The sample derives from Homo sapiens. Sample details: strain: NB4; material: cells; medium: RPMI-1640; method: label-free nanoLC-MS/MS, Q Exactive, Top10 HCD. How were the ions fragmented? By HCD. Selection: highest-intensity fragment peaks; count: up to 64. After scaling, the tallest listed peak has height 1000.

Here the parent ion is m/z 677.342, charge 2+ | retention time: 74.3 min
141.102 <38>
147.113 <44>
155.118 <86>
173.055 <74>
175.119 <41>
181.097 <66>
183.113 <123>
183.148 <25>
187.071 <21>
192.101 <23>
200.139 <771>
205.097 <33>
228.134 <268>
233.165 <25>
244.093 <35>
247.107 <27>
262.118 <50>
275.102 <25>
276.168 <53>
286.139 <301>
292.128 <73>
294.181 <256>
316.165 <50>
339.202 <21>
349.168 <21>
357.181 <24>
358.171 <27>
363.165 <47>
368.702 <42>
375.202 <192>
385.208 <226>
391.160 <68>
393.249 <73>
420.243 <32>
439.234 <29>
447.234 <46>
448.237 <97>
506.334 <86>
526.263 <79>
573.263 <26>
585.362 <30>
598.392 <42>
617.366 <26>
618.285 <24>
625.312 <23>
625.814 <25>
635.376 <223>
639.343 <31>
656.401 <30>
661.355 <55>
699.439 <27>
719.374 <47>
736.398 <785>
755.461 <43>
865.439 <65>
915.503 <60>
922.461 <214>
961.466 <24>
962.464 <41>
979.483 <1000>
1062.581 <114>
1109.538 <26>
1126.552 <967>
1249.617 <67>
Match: NLFGGEPLSYTR 0.99
Mods: none
Calculated monoisotopic mass: 1352.6725 Da
Explained intensity: 64%
Backbone bonds with an ion: 9 of 11
Measured neutral mass: 1352.669 Da
Residues whose order the peaks leave open: N1-L2, S9-Y10
Fragment assignments: y1 = 175.119 | internal-GE = 187.071 | a2 = 200.139 | internal-FG = 205.097 | b2 = 228.134 | internal-GGE = 244.093 | internal-FGG = 262.118 | y2 = 276.168 | y6^2 = 368.702 | b3 = 375.202 | internal-FGGE = 391.160 | y4 = 526.263 | b6 = 618.285 | y5 = 639.343 | y6-17 = 719.374 | y6 = 736.398 | y7 = 865.439 | y8 = 922.461 | y9-18 = 961.466 | y9-17 = 962.464 | y9 = 979.483 | y10 = 1126.552